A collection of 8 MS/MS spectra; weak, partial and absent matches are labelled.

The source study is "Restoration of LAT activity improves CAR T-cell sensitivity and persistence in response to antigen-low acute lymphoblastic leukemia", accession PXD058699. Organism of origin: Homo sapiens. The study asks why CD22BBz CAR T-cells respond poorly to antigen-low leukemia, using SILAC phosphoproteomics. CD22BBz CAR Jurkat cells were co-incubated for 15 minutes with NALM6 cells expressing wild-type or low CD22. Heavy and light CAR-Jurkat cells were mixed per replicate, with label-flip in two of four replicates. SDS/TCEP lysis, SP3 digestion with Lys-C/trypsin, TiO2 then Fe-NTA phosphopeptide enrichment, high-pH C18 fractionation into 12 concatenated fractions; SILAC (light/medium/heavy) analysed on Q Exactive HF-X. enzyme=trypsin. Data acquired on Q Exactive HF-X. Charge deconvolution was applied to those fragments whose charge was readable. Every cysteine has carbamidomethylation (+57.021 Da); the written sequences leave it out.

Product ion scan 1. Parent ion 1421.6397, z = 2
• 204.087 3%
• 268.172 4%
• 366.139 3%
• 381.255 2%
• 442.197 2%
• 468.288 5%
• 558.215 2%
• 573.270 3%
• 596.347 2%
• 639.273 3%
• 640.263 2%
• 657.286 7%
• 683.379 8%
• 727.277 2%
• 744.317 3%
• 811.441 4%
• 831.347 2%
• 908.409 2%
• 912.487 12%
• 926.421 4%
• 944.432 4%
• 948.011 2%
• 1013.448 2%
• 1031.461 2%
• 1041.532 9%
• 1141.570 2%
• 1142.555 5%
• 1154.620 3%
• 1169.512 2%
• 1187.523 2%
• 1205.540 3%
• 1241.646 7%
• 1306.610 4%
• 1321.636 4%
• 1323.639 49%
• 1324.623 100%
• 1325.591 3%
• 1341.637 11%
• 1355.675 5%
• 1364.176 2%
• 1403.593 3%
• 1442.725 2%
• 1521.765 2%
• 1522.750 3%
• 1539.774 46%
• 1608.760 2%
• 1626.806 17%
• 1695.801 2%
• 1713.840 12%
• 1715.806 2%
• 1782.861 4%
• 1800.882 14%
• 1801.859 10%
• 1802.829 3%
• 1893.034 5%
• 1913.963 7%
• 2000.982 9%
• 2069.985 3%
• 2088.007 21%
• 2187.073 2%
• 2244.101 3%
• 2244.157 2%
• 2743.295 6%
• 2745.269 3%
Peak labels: 268.172 (y2 +SR[Label:13C(6)]), 381.255 (y3 +L), 468.288 (y4 +S), 596.347 (y5 +Q), 683.379 (y6 +S), 811.441 (y7 +Q), 912.487 (y8 +T), 1041.532 (y9 +E), 1154.620 (y10 +L), 1241.646 (y11 +S), 1355.675 (y12 +N), 1442.725 (y13 +S), 1539.774 (y14 +P), 1626.806 (y15 +S), 1713.840 (y16 +S), 1800.882 (y17 +S), 1913.963 (y18 +L), 2000.982 (y19 +S), 2088.007 (y20 +S), 2187.073 (y21 +V), 2244.101 (y22 +G), 1521.765 (y14-H2O), 1522.750 (y14-NH3), 1782.861 (y17-H2O), 2069.985 (y20-H2O), 558.215 (b6-H3PO4), 657.286 (b7-H3PO4), 744.317 (b8-H3PO4), 831.347 (b9-H3PO4), 944.432 (b10-H3PO4), 1031.461 (b11-H3PO4), 1205.540 (b13-H3PO4)
Top candidate: S[Phospho]QSSEGVSSLSSSPSNSLETQSQSLSR[Label:13C(6)]
Assignment confidence: 0.55
Next best: SQSS[Phospho]EGVSSLSSSPSNSLETQSQSLSR[Label:13C(6)] [0.25]; SQS[Phospho]SEGVSSLSSSPSNSLETQSQSLSR[Label:13C(6)] [0.15]

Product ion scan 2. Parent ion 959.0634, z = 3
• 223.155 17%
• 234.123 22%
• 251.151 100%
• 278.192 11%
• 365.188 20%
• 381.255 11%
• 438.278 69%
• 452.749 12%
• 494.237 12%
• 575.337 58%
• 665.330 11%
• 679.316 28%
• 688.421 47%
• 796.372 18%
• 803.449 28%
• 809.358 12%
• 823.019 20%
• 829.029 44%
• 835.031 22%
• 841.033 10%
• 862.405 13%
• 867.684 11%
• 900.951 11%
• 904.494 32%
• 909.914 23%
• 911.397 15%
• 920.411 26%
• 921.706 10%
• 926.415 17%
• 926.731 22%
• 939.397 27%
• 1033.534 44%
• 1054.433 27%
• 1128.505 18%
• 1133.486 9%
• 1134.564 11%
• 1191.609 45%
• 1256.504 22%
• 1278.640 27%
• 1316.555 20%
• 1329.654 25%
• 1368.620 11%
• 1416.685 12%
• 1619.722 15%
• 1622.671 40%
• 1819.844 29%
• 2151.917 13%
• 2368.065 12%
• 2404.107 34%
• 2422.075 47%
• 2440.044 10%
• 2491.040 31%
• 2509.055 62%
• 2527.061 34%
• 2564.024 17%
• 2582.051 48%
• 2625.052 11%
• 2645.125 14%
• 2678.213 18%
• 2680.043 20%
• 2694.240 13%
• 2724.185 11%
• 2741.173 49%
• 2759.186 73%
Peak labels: 381.255 (y3 +SLR[Label:13C(6)]), 438.278 (y4 +G), 575.337 (y5 +H), 688.421 (y6 +L), 803.449 (y7 +D), 904.494 (y8 +T), 452.749 (y8++), 1033.534 (y9 +E), 1191.609 (y11 +GT), 1278.640 (y12 +S), 1619.722 (y15 +SSS[Phospho]), 911.397 (y17++ +SD), 2625.052 (y24), 251.151 (b2 +LH), 365.188 (b3 +N), 494.237 (b4 +E), 679.316 (b6 +NA), 939.397 (b8 +EM), 1054.433 (b9 +D), 1256.504 (b11 +SD), 862.405 (y17-H3PO4++), 2527.061 (y24-H3PO4), 223.155 (a2), 926.415 (precursor-H3PO4+++)
Top candidate: LHNENAEMDSDSSS[Phospho]SGTETDLHGSLR[Label:13C(6)]
Assignment confidence: 0.35
Next best: LHNENAEMDSDS[Phospho]SSSGTETDLHGSLR[Label:13C(6)] [0.25]; LHNENAEMDSDSS[Phospho]SSGTETDLHGSLR[Label:13C(6)] [0.25]; LHNENAEMDS[Phospho]DSSSSGTETDLHGSLR[Label:13C(6)] [0.10]

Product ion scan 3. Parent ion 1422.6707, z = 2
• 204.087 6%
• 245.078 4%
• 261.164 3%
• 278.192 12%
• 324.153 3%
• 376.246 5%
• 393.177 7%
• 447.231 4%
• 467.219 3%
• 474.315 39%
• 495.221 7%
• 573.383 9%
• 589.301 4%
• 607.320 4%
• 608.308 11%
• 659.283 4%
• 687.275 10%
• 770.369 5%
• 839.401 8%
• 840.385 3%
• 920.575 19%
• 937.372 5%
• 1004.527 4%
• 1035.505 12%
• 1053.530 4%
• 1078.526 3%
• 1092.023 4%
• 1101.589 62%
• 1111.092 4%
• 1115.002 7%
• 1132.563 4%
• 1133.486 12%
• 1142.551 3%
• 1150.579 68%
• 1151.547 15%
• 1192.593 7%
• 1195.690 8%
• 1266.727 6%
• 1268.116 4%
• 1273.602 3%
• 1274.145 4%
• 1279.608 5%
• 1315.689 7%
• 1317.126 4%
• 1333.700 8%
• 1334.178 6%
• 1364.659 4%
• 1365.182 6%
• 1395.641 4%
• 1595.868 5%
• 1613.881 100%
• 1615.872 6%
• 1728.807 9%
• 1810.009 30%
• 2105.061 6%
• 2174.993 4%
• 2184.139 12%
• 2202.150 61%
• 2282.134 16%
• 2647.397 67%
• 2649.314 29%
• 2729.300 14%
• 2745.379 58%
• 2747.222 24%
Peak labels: 278.192 (y2 +PR[Label:13C(6)]), 474.315 (y4 +PV), 573.383 (y5 +V), 920.575 (y8 +PLH), 1195.690 (y11 +SST), 1266.727 (y12 +A), 1613.881 (y15 +PSY), 1810.009 (y17 +PV), 1053.530 (y19++ +ES[Phospho]), 1150.579 (y21++ +PP), 261.164 (y2-NH3), 1595.868 (y15-H2O), 1004.527 (y19-H3PO4++), 2202.150 (y21-H3PO4), 2282.134 (y21-H2O), 1101.589 (y21-H3PO4++), 1317.126 (y24-H3PO4++), 447.231 (b4-H3PO4), 770.369 (b7-H3PO4), 937.372 (b8-H3PO4), 1133.486 (b10-H3PO4), 687.275 (internal PPES[Phospho]PV)
Top candidate: ISYT[Phospho]PPES[Phospho]PVPSYASSTPLHVPVPR[Label:13C(6)]
Assignment confidence: 0.85
Next best: IS[Phospho]YTPPES[Phospho]PVPSYASSTPLHVPVPR[Label:13C(6)] [0.15]

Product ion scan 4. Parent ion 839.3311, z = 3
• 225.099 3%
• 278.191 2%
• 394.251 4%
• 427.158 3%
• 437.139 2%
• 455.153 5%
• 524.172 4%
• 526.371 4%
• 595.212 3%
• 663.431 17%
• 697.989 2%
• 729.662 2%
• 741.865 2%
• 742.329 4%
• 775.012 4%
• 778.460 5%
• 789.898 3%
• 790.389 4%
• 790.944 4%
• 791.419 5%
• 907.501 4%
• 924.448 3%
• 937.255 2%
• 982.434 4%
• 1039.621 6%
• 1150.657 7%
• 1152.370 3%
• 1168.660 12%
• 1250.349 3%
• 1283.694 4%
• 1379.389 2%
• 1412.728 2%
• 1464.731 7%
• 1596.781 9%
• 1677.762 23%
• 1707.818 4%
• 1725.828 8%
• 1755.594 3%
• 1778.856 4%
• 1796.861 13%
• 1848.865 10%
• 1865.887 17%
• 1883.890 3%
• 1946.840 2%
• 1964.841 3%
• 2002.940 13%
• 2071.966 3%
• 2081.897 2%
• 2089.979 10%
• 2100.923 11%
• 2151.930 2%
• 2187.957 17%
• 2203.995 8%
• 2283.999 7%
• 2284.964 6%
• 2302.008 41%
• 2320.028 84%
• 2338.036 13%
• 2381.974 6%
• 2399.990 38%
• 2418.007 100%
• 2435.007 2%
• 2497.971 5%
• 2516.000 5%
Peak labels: 394.251 (y3 +NVR[Label:13C(6)]), 526.371 (y4 +K[Label:2H(4)]), 663.431 (y5 +H), 778.460 (y6 +D), 907.501 (y7 +E), 1039.621 (y8 +K[Label:2H(4)]), 1168.660 (y9 +E), 1283.694 (y10 +D), 1412.728 (y11 +E), 455.153 (b4), 937.255 (b8), 1150.657 (y9-H2O), 1596.781 (y13-H3PO4), 1725.828 (y14-H3PO4), 1796.861 (y15-H3PO4), 982.434 (y16-H3PO4++), 2100.923 (y17-H3PO4), 2187.957 (y18-H3PO4), 437.139 (b4-H2O), 524.172 (b5-H3PO4), 595.212 (b6-H3PO4), 1250.349 (b11-H3PO4), 1379.389 (b12-H3PO4), 1755.594 (b15-H3PO4), 427.158 (a4)
Top candidate: DDSHS[Phospho]AEDS[Phospho]EDEK[Label:2H(4)]EDHK[Label:2H(4)]NVR[Label:13C(6)]
Assignment confidence: 0.98

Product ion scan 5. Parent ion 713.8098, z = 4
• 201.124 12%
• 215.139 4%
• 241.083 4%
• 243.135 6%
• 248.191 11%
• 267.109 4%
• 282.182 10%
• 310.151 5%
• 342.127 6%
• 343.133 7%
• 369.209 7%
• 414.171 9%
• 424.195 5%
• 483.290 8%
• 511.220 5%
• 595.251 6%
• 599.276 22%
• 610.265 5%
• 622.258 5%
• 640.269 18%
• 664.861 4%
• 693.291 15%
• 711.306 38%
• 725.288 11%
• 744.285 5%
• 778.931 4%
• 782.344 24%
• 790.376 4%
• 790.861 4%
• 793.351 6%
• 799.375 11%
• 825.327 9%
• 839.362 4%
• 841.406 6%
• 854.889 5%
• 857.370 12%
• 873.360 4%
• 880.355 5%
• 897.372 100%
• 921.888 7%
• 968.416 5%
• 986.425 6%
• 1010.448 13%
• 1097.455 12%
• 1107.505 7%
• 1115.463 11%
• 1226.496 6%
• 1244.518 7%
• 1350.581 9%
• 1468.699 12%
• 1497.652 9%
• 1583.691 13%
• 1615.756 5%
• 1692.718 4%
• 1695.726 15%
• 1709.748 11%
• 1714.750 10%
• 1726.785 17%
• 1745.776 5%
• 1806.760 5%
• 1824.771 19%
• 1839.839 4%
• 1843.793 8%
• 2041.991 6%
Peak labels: 248.191 (y2 +PK[Label:2H(4)]), 599.276 (y5 +PSS[Phospho]), 841.406 (y7 +LE), 1107.505 (y9 +HE), 1350.581 (y11 +NE), 1497.652 (y12 +F), 857.370 (y14++ +ES), 921.888 (y15++ +E), 310.151 (b3 +TAH), 424.195 (b4 +N), 511.220 (b5 +S), 640.269 (b6 +E), 711.306 (b7 +A), 782.344 (b8 +A), 897.372 (b9 +D), 1010.448 (b10 +L), 873.360 (b16++), 610.265 (y10-NH3++), 1615.756 (y14-H3PO4), 1695.726 (y14-H2O), 1824.771 (y15-H2O), 622.258 (b6-H2O), 693.291 (b7-H2O), 880.355 (b9-NH3), 215.139 (internal LE-CO), 243.135 (internal LE), 267.109 (internal EH)
Top candidate: TAHNSEAADLEESFNEHELEPSS[Phospho]PK[Label:2H(4)]
Assignment confidence: 0.80
Next best: TAHNSEAADLEESFNEHELEPS[Phospho]SPK[Label:2H(4)] [0.20]

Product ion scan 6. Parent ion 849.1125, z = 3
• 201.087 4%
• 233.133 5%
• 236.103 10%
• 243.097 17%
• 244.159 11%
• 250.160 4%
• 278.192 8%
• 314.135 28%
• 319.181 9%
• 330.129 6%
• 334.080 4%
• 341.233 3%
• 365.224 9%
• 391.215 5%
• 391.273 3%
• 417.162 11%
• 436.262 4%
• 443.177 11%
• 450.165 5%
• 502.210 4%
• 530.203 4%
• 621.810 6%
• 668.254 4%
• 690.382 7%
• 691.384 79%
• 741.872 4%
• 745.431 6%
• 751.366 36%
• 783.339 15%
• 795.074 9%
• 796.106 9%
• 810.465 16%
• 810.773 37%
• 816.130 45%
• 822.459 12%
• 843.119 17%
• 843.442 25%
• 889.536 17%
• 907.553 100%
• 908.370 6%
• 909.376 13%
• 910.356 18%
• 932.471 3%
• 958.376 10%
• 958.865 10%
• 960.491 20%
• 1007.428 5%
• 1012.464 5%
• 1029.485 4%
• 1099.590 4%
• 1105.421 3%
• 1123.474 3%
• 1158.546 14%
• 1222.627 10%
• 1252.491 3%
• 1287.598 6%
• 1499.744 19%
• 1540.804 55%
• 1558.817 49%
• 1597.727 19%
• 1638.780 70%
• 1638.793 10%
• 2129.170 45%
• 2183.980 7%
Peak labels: 391.273 (y3 +PLR[Label:13C(6)]), 341.233 (y5++ +QR[Label:13C(6)]), 907.553 (y7 +PE), 2129.170 (y18), 250.160 (b2 +SR[Label:13C(6)]), 417.162 (b3 +S[Phospho]), 621.810 (b10++), 1638.780 (b14), 889.536 (y7-H2O), 1099.590 (y19-H3PO4++), 233.133 (b2-NH3), 319.181 (b3-H3PO4), 1540.804 (b14-H3PO4), 843.442 (precursor-NH3+++)
Top candidate: SR[Label:13C(6)]S[Phospho]PITTNHR[Label:13C(6)]PSPDPEQR[Label:13C(6)]PLR[Label:13C(6)]
Assignment confidence: 0.65

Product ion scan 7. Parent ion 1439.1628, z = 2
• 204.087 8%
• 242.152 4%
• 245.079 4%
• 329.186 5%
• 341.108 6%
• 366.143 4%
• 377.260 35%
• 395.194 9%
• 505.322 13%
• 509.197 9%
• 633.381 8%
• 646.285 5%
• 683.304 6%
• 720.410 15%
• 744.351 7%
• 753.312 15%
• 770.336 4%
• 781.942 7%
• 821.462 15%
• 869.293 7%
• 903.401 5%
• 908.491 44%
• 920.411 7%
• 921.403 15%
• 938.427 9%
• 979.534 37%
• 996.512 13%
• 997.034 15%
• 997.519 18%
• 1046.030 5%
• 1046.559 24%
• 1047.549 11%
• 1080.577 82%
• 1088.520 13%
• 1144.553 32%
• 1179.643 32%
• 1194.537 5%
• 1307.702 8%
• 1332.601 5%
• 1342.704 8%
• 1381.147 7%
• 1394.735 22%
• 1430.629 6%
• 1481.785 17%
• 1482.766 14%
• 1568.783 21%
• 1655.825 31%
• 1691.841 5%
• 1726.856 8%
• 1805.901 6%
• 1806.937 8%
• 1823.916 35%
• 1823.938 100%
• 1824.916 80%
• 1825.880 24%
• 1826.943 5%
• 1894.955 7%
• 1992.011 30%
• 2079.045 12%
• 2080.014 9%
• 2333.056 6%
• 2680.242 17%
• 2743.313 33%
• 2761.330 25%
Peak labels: 377.260 (y3 +PVR[Label:13C(6)]), 505.322 (y4 +Q), 633.381 (y5 +Q), 720.410 (y6 +S), 821.462 (y7 +T), 908.491 (y8 +S), 979.534 (y9 +A), 1080.577 (y10 +T), 1179.643 (y11 +V), 1307.702 (y12 +Q), 1394.735 (y13 +S), 1481.785 (y14 +S), 1568.783 (y15 +S), 1655.825 (y16 +S), 1726.856 (y17 +A), 1823.916 (y18 +P), 1894.955 (y19 +A), 1992.011 (y20 +P), 996.512 (y20++), 2079.045 (y21 +S), 242.152 (b2 +QL), 329.186 (b3 +S), 1805.901 (y18-H2O), 1088.520 (y22-H2O++), 869.293 (b8-NH3), 1430.629 (precursor-NH3++)
Top candidate: QLSTSS[Phospho]DSPAPASSSSQVTASTSQQPVR[Label:13C(6)]
Assignment confidence: 0.30
Next best: QLSTS[Phospho]SDSPAPASSSSQVTASTSQQPVR[Label:13C(6)] [0.30]; QLST[Phospho]SSDSPAPASSSSQVTASTSQQPVR[Label:13C(6)] [0.20]; QLSTSSDS[Phospho]PAPASSSSQVTASTSQQPVR[Label:13C(6)] [0.10]

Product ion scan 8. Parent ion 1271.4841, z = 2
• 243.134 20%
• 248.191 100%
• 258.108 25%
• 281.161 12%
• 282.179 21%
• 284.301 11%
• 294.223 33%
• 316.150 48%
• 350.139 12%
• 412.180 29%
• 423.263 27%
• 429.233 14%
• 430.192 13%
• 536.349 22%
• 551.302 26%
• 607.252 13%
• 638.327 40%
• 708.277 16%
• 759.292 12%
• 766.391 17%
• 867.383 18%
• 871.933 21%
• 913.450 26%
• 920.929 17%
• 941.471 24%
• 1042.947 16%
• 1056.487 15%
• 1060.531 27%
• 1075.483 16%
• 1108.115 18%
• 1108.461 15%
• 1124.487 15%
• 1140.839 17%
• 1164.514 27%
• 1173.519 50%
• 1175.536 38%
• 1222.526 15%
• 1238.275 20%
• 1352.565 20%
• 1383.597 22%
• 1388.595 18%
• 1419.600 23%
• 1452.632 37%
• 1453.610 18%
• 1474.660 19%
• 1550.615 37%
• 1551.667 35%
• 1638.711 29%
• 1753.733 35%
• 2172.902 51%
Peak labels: 294.223 (y2 +IR[Label:13C(6)]), 423.263 (y3 +E), 536.349 (y4 +L), 941.471 (y7 +EEM[Oxidation]), 1056.487 (y8 +D), 430.192 (b5), 708.277 (b7 +YD), 1383.597 (y11-H3PO4), 1550.615 (y12-H3PO4), 412.180 (b5-H2O), 258.108 (internal AGE)
Top candidate: TAAGEYDSVS[Phospho]ES[Phospho]EDEEM[Oxidation]LEIR[Label:13C(6)]
Assignment confidence: 0.90
Next best: TAAGEYDS[Phospho]VSES[Phospho]EDEEM[Oxidation]LEIR[Label:13C(6)] [0.05]